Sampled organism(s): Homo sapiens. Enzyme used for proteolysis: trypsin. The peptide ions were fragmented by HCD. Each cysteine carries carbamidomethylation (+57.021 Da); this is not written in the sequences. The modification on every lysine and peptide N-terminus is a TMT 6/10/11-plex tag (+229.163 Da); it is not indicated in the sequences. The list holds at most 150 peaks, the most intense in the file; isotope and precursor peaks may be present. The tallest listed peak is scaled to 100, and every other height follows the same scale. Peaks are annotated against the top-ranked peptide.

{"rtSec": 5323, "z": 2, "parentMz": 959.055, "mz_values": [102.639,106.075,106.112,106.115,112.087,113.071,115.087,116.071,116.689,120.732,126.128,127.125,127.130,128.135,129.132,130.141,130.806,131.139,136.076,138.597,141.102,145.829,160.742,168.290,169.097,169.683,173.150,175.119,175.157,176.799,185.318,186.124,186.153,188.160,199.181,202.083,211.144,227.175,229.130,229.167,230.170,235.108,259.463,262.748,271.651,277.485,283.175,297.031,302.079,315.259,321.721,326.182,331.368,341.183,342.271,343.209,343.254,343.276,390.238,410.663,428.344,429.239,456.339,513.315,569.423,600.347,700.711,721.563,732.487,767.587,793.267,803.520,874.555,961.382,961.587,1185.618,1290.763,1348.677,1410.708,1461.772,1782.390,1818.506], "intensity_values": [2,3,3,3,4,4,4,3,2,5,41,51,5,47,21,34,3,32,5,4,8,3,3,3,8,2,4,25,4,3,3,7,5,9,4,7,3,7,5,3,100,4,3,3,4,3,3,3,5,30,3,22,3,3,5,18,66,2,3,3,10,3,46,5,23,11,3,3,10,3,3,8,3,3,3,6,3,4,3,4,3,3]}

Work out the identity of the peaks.
y1 175.12; y3 343.21; y5 513.32; y6 600.35; y12 1185.62; y13 1348.68; y14 1461.77; b1 343.25; b2 456.34; b3 569.42; b4 732.49; b5 803.52; b6 874.56; b7 961.59; y2-NH3 229.13; y3-NH3 326.18; a1 315.26; a2 428.34; int PA-CO 141.10; int PA 169.10; int LI-CO 199.18; int SN 202.08; int IP 211.14; int LI 227.18; int YA 235.11; int LIY 390.24; R-NH3 immonium 112.09; Y immonium 136.08; whole tag 230.17; reporter 126.13; reporter 127.13; reporter 127.13; reporter 128.14; reporter 129.13; reporter 130.14; reporter 131.14

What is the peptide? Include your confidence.
1. LLIYAASNLESGIPAR - 99%

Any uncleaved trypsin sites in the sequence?
The peptide contains none.